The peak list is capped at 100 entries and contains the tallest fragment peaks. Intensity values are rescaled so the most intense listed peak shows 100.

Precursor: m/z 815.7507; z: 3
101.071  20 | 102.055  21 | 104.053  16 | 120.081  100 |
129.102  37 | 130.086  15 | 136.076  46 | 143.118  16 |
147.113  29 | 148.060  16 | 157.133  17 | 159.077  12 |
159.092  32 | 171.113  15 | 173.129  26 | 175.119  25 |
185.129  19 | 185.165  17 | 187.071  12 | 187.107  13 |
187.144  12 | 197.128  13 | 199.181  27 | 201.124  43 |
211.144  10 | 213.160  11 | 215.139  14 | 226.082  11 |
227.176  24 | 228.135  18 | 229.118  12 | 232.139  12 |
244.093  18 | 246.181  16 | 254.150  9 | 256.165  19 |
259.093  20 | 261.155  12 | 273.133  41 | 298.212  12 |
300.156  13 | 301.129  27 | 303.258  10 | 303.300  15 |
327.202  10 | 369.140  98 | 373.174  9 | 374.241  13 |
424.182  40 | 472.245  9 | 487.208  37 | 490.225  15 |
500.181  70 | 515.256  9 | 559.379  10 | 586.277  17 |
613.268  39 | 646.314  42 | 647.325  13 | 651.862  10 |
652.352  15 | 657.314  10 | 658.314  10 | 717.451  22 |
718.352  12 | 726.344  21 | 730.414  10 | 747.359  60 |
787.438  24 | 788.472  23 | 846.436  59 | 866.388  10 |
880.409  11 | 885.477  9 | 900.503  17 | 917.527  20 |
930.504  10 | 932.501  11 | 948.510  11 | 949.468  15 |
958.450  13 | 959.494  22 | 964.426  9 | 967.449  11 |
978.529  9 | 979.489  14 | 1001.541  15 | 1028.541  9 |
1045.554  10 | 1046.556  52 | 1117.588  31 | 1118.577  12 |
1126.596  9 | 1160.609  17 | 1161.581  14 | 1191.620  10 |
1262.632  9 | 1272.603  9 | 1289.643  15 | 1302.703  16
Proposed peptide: NWWVASVDVVENEEASASIIVK
Confidence: 0.99
Explained intensity: 23%
Cleavages seen: 13 of 21
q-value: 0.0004
Source protein: Dihydropteridine reductase (QDPR, P09417)
Residues: 34-55
Taxon: Homo sapiens
Observed mass: 2444.230 Da
Order taken from the database: N1-W2, S6-D8, E14-A15, S16-A17, S18-I20
Matched peaks: immonium E 102.055, y1-H2O 129.102, y1-NH3 130.086, y1 147.113, immonium W 159.092, y2 246.181, a2 273.133, b2 301.129, internal-ASVD 373.174, b3 487.208, y5 559.379, b4 586.277, b5 657.314, y7 717.451, b6-H2O 726.344, y9-NH3 900.503, y9 917.527, b8 958.450, y10 1046.556, y11 1160.609, y12 1289.643

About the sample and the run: The biological source of the sample is Homo sapiens. Experimental condition: material: brain tissue; clinical group: control. Enzyme: trypsin. Instrument and fragmentation method: Q Exactive HF, HCD.